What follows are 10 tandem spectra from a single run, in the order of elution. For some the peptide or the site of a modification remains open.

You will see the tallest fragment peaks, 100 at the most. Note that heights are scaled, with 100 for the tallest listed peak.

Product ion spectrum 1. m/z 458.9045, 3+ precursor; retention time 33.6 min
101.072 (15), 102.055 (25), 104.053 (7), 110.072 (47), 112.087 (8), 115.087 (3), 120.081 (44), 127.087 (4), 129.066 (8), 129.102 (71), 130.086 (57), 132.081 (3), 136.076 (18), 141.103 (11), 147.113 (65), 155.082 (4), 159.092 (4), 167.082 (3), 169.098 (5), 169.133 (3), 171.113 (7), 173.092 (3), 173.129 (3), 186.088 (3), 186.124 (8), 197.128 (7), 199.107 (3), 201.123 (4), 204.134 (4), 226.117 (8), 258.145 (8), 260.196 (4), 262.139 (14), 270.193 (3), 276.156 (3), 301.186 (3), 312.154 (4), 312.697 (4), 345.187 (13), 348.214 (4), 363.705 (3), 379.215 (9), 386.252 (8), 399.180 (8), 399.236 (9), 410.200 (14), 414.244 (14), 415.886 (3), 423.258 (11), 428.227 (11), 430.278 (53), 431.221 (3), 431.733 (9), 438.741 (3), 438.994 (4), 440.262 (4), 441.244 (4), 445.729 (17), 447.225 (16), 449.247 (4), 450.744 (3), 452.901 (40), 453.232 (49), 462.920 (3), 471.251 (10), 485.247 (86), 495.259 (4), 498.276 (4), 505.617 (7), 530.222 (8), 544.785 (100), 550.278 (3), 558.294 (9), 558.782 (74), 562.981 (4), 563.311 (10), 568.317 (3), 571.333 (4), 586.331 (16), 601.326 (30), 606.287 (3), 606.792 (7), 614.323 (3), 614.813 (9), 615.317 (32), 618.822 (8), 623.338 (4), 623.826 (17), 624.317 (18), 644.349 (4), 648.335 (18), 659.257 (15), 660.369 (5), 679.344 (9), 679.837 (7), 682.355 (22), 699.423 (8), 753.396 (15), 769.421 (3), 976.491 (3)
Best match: QMRMELERPGK
Confidence: almost certain
What each peak is: y1 +K 147.113, y2 +G 204.134, y3 +P 301.186, y5 +ER 586.331, y6 +L 699.423, y9^2+ +RME 558.294, y10^2+ +M 623.826, y1-18 129.102, y1-17 130.086, y2-18 186.124, y4-17 440.262, y5-18 568.317, y8-18^2+ 471.251, y10-18^2+ 614.813, y10-17^2+ 615.317, b3-17 399.180, b4-17 530.222, b5-17 659.257, b10-17^2+ 606.287, a1 101.072, p-18^3+ 452.901, p-17^3+ 453.232, int. LER 399.236, immonium E 102.055, immonium M 104.053, immonium R-17 112.087

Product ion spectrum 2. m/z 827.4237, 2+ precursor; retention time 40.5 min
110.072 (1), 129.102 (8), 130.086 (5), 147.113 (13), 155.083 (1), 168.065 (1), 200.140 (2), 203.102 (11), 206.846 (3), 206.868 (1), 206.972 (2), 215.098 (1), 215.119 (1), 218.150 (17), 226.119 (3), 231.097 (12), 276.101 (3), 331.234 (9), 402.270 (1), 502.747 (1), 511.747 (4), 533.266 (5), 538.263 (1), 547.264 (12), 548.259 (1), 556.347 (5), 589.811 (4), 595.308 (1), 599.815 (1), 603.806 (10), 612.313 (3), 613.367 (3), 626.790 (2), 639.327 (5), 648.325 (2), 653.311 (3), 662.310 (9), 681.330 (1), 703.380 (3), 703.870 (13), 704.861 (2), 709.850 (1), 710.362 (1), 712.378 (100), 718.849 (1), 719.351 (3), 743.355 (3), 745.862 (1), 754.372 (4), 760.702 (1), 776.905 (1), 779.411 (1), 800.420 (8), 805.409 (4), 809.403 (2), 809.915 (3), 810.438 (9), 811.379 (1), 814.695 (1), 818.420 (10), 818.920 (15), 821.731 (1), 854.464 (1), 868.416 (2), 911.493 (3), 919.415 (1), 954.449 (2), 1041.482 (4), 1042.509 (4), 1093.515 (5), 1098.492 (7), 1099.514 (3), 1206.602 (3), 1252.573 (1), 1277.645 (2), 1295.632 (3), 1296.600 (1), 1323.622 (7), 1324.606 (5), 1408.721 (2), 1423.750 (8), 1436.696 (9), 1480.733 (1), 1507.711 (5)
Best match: TEPGARMGPGSGPGALAK
Confidence: almost certain
What each peak is: y1 +K 147.113, y2 +A 218.150, y3 +L 331.234, y4 +A 402.270, y6 +PG 556.347, y7 +G 613.367, y10 +PGS 854.464, y11 +G 911.493, y13^2+ +RM 599.815, y16 +PGA 1423.750, y16^2+ 712.378, y17^2+ +E 776.905, b2 +TE 231.097, b6 612.313, b7 +M 743.355, b10 +GPG 954.449, b11 +S 1041.482, b12 +G 1098.492, b14 +PG 1252.573, b14^2+ 626.790, b15 +A 1323.622, b15^2+ 662.310, b16 +L 1436.696, b16^2+ 718.849, b17 +A 1507.711, b17^2+ 754.372, y1-18 129.102, y1-17 130.086, y2-18 200.140, y16-18^2+ 703.380, y16-17^2+ 703.870, b15-18^2+ 653.311, b16-18^2+ 709.850, b17-17^2+ 745.862, a2 203.102, p-18^2+ 818.420, p-17^2+ 818.920, int. PG 155.083, int. PGA 226.119

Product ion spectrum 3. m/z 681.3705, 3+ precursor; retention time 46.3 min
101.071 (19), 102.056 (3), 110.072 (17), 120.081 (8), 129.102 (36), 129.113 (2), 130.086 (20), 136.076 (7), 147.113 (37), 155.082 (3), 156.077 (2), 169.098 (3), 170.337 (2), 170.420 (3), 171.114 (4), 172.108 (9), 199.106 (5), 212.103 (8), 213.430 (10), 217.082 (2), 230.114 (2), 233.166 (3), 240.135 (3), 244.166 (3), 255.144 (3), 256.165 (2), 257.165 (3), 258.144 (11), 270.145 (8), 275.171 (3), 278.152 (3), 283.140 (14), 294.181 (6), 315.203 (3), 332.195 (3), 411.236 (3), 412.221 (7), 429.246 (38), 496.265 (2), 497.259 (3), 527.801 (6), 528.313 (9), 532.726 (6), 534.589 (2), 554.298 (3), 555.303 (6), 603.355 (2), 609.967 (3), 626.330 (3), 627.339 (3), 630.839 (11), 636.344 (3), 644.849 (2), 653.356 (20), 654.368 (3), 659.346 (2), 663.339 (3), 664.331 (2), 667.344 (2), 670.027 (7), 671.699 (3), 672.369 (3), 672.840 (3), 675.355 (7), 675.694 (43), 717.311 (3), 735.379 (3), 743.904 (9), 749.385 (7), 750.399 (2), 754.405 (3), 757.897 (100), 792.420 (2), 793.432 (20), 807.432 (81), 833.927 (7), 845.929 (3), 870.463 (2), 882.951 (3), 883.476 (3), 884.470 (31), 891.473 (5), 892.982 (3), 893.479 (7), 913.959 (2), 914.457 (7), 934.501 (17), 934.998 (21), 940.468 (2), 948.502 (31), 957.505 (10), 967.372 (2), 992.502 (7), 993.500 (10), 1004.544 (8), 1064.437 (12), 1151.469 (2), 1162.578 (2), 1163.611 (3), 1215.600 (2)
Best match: LFVSRHSARFSPEVPGQK
Confidence: almost certain
What each peak is: y1 +K 147.113, y2 +Q 275.171, y3 +G 332.195, y4 +P 429.246, y5 +V 528.313, y7 +PE 754.405, y16^2+ 891.473, b5 603.355, b9^2+ 527.801, b11^2+ +FS 644.849, b13^2+ +PE 757.897, b14^2+ +V 807.432, b16^2+ +PG 884.470, b17^2+ +Q 948.502, y1-18 129.102, y1-17 130.086, y2-17 258.144, y4-18 411.236, y4-17 412.221, b13-17^2+ 749.385, a2 233.166, p-17^3+ 675.694, int. PG 155.082, int. PGQ 283.140, immonium Q 101.071, immonium E 102.056, immonium H 110.072, immonium F 120.081, immonium R 129.113

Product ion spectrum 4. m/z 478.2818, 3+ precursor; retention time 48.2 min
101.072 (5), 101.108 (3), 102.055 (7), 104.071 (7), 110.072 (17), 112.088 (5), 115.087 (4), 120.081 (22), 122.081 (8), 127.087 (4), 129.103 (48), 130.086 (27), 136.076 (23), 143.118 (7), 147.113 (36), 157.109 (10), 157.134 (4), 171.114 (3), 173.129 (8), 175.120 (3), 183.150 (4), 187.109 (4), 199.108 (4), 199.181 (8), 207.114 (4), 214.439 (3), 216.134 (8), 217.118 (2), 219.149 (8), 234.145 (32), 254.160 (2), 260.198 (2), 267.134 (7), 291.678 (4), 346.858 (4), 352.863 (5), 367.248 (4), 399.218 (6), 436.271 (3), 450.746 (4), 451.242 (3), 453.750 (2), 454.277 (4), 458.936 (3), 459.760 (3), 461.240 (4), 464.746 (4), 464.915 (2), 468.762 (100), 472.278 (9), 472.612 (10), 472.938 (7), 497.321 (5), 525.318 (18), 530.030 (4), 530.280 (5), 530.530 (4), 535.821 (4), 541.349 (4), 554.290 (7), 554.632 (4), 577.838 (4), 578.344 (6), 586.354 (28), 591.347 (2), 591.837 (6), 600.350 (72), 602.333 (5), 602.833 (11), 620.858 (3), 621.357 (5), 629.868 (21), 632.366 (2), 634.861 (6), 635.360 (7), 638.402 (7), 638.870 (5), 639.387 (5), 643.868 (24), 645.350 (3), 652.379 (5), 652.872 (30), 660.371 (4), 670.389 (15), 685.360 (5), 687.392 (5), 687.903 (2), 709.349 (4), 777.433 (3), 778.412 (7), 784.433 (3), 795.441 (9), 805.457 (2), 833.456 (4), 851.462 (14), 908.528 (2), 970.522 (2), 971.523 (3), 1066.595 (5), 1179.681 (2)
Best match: RPLSALYRLESK
Confidence: almost certain
What each peak is: y1 +K 147.113, y2 +S 234.145, y6 795.441, y7 +L 908.528, y9 +SA 1066.595, y10 +L 1179.681, y11^2+ +P 638.870, b2 +RP 254.160, b3 +L 367.248, b4 +S 454.277, b5 +A 525.318, b6 +L 638.402, b10^2+ 600.350, b11^2+ +S 643.868, y1-18 129.103, y1-17 130.086, y2-18 216.134, y2-17 217.118, y6-18 777.433, y6-17 778.412, y11-18^2+ 629.868, b3-18^2+ 175.120, b4-18 436.271, b7-17 784.433, b10-18^2+ 591.347, b10-17^2+ 591.837, b11-18^2+ 634.861, b11-17^2+ 635.360, a5 497.321, p-18^3+ 472.278, p-17^3+ 472.612, immonium K 101.108, immonium E 102.055, immonium R-17 112.088, immonium Y 136.076

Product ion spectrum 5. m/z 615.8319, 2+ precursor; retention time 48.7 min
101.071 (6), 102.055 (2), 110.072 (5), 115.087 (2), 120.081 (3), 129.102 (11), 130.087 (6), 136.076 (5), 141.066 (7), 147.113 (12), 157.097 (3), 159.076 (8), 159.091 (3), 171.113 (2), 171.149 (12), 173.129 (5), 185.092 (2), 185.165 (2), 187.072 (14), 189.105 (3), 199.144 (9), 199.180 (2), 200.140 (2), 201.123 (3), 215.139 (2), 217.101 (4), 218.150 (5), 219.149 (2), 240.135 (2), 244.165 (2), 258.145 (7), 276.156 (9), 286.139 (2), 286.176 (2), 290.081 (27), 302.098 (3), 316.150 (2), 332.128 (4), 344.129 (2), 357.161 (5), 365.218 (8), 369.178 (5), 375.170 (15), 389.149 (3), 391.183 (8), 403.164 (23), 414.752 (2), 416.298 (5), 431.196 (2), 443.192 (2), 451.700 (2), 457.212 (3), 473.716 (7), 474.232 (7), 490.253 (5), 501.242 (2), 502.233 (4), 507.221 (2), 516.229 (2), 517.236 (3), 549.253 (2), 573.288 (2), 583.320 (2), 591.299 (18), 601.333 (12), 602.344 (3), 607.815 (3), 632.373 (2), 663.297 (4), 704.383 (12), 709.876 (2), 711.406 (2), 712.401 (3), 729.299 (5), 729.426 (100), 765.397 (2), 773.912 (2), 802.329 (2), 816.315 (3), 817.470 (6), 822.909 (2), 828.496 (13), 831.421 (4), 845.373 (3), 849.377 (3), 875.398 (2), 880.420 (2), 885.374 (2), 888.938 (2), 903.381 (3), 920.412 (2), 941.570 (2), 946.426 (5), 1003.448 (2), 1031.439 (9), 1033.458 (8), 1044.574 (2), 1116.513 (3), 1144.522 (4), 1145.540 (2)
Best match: ADCLVPSEIRK
Confidence: almost certain
What each peak is: y1 +K 147.113, y3 +IR 416.298, y5 +SE 632.373, y6 +P 729.426, y6^2+ 365.218, y7 +V 828.496, y7^2+ 414.752, y8 +L 941.570, b2 +AD 187.072, b3 +C 290.081, b4 +L 403.164, b5 +V 502.233, y1-18 129.102, y1-17 130.087, y6-17 712.401, a2 159.076, a4 375.170, int. PS-28 157.097, int. PS 185.092, int. CL-28 189.105, int. CL 217.101, int. DCL 332.128, int. DCLV 431.196, int. PSEIR 583.320, immonium E 102.055

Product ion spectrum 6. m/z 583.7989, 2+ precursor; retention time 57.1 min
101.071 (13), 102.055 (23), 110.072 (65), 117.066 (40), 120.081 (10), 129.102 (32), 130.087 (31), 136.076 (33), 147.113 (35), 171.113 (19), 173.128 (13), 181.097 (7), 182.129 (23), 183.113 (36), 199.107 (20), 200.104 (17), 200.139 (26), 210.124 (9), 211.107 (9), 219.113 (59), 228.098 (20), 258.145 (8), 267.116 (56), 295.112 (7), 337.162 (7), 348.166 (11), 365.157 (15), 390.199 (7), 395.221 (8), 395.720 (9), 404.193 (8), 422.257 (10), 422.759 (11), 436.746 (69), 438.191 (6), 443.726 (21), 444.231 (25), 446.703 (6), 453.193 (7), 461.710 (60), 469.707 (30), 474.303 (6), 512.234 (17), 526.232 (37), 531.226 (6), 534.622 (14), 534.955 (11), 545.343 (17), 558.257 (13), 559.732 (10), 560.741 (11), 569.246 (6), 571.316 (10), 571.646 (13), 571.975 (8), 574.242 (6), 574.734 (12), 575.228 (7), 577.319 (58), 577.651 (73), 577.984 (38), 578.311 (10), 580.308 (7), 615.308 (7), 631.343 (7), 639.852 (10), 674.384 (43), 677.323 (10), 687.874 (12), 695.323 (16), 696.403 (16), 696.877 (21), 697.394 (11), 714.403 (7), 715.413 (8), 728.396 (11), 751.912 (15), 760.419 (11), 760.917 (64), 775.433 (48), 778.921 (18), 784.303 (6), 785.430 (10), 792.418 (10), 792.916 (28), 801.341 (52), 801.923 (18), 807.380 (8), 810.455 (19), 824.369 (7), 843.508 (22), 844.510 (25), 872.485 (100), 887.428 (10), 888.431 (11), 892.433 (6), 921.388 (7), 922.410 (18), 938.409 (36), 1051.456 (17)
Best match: YMPTEAVRVT
Confidence: almost certain
What each peak is: y4 474.303, y5 +A 545.343, y6 +E 674.384, y7 +T 775.433, y8 +P 872.485, y8^2+ 436.746, b2 +YM 295.112, y1-18 102.055, a2 267.116, immonium Y 136.076

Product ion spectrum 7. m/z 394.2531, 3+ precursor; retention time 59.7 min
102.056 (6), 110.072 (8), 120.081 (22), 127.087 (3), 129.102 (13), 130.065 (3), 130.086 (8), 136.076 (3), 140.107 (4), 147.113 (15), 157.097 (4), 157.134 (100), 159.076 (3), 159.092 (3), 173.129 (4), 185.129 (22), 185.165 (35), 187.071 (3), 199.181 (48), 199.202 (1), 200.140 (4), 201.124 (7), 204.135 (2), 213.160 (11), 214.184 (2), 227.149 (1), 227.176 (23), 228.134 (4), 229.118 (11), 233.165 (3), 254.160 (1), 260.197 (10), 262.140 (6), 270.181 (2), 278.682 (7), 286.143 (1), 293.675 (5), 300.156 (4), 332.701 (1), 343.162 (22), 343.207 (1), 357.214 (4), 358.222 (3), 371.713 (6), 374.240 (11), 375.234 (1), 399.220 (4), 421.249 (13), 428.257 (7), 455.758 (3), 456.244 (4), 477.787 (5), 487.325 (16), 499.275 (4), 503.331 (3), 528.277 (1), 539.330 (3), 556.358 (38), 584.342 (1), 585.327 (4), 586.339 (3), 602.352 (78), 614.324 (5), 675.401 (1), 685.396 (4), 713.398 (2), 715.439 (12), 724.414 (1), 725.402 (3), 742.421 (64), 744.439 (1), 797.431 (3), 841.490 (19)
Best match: ILLVGEPRVGK
Confidence: almost certain
What each peak is: y1 +K 147.113, y2 +G 204.135, y5 +PRV 556.358, y5^2+ 278.682, y6 +E 685.396, y6^2+ 343.207, y7 +G 742.421, y7^2+ 371.713, y8 +V 841.490, y8^2+ 421.249, y9^2+ +L 477.787, b2 +IL 227.176, y1-18 129.102, y1-17 130.086, y5-17 539.330, y7-18 724.414, y7-17 725.402, a2 199.181, int. LVG 270.181, immonium E 102.056

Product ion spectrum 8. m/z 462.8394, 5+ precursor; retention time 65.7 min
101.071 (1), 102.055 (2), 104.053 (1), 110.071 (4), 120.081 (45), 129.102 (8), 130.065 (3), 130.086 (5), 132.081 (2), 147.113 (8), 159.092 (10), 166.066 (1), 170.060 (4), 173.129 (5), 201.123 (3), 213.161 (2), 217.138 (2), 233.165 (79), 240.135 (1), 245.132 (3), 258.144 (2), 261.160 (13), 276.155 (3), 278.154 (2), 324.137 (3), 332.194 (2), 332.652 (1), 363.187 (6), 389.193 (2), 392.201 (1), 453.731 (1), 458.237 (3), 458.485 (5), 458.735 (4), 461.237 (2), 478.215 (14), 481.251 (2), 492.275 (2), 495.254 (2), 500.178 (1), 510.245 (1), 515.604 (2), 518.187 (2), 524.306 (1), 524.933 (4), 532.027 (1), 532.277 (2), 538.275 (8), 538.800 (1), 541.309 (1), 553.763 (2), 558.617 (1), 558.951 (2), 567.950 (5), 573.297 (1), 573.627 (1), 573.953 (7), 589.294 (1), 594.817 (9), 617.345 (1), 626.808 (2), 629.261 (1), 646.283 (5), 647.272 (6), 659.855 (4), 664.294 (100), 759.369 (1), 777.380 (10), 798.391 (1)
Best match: WLLRGQDHVVSDFSEHGSLK
Confidence: about even
What each peak is: y1 +K 147.113, y5 541.309, y9^2+ 510.245, y10^2+ +S 553.763, y1-18 129.102, y1-17 130.086, b8-17^2+ 495.254, immonium Q 101.071, immonium E 102.055, immonium H 110.071, immonium F 120.081, immonium W 159.092

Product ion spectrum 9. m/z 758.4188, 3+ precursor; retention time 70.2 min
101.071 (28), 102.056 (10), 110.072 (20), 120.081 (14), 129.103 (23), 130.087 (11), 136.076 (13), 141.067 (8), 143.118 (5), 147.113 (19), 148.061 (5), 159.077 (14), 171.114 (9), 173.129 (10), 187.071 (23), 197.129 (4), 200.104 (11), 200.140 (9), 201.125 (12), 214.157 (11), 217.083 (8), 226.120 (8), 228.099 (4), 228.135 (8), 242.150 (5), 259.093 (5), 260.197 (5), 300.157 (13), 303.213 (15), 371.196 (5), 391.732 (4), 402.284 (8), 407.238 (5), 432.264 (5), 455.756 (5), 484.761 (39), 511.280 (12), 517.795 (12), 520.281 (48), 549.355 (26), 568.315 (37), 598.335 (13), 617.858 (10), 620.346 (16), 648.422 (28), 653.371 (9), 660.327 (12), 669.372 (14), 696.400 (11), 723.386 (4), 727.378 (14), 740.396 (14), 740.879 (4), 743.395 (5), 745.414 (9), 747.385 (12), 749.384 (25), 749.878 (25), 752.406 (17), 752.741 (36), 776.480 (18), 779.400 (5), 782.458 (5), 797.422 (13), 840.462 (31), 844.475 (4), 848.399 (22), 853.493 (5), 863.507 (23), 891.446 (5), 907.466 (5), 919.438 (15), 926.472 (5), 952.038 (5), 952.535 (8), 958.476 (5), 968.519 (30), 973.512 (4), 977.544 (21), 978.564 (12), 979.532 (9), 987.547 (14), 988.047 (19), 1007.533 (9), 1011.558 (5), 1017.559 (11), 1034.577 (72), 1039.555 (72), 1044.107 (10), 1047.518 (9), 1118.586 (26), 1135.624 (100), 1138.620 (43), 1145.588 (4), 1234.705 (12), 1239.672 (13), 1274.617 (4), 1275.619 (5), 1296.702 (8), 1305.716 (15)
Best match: GELAAREIQAVTGNSQVFVRK
Confidence: almost certain
What each peak is: y1 +K 147.113, y2 +R 303.213, y3 +V 402.284, y4 +F 549.355, y5 +V 648.422, y6 +Q 776.480, y7 +S 863.507, y7^2+ 432.264, y8 +N 977.544, y9 +G 1034.577, y9^2+ 517.795, y10 +T 1135.624, y10^2+ 568.315, y11 +V 1234.705, y11^2+ 617.858, y12 +A 1305.716, y12^2+ 653.371, y17^2+ 952.038, y18^2+ +A 987.547, y19^2+ +L 1044.107, y19^3+ 696.400, b2 +GE 187.071, b3 +L 300.157, b4 +A 371.196, b6 +AR 598.335, b7 +E 727.378, b8 +I 840.462, b9 +Q 968.519, b9^2+ 484.761, b10 +A 1039.555, b10^2+ 520.281, b11 +V 1138.620, b12 +T 1239.672, b12^2+ 620.346, b13 +G 1296.702, b15^2+ +NS 749.384, y1-18 129.103, y1-17 130.087, y9-17 1017.559, y10-17 1118.586, b10-18^2+ 511.280, b15-17^2+ 740.879, a2 159.077, a10 1011.558, p-18^3+ 752.406, p-17^3+ 752.741, int. AV-28 143.118, int. AV 171.114, int. VT-28 173.129, int. QA 200.104, int. QV-28 200.140, int. VT 201.125, int. IQ-28 214.157, int. QV 228.135, int. IQ 242.150, immonium Q 101.071, immonium E 102.056, immonium F 120.081, y17^2+ isotope 952.535, y18^2+ isotope 988.047

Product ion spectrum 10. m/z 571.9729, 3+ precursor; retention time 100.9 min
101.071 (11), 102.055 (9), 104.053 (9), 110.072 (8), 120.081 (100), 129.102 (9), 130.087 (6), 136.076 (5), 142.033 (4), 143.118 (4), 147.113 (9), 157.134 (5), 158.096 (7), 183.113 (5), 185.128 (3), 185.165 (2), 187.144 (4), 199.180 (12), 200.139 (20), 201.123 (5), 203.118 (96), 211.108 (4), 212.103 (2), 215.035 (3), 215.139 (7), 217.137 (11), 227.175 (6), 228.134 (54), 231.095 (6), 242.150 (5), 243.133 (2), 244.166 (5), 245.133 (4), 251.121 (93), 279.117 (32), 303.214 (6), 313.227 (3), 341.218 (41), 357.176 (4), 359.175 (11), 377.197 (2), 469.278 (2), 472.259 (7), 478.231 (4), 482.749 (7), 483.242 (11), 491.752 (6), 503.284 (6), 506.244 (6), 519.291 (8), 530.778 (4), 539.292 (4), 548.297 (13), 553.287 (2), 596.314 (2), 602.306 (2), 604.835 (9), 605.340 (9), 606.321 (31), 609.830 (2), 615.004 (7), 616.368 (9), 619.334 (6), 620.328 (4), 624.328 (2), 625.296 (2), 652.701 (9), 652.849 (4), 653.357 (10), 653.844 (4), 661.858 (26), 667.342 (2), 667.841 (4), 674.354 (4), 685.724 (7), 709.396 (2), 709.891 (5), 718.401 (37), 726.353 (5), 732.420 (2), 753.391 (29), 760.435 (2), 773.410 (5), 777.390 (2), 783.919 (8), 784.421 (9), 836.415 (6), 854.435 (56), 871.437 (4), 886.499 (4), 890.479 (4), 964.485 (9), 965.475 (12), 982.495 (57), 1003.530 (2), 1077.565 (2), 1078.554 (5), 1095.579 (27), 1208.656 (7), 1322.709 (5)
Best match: FMINLLQTFSSERK
Confidence: almost certain
What each peak is: y1 +K 147.113, y2 +R 303.214, y4 +SE 519.291, y5 +S 606.321, y6 +F 753.391, y6^2+ 377.197, y7 +T 854.435, y8 +Q 982.495, y8^2+ 491.752, y9 +L 1095.579, y9^2+ 548.297, y10 +L 1208.656, y10^2+ 604.835, y11 +N 1322.709, y11^2+ 661.858, y12^2+ +I 718.401, y13^2+ +M 783.919, b2 +FM 279.117, b4 +IN 506.244, b5 +L 619.334, y1-18 129.102, y1-17 130.087, y8-18 964.485, y8-17 965.475, y8-18^2+ 482.749, y8-17^2+ 483.242, y9-18 1077.565, y9-17 1078.554, y9-18^2+ 539.292, y11-18^2+ 652.849, y12-18^2+ 709.396, y12-17^2+ 709.891, b5-17 602.306, a2 251.121, int. LL-28 199.180, int. IN-28 200.139, int. MI-28 217.137, int. LL 227.175, int. IN 228.134, int. LQ 242.150, int. MI 245.133, int. INL 341.218, int. MIN 359.175, int. NLLQ 469.278, int. MINL 472.259, immonium Q 101.071, immonium E 102.055, immonium M 104.053, immonium F 120.081, y10^2+ isotope 605.340, y13^2+ isotope 784.421

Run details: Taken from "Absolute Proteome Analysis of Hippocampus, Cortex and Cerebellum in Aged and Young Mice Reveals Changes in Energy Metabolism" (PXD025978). The sample was taken from Mus musculus. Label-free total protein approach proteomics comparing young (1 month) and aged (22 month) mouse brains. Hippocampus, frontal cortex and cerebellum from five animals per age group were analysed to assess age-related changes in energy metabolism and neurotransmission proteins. Proteins were cut into peptides with trypsin. The spectra come from Q Exactive HF, and fragmentation was by HCD.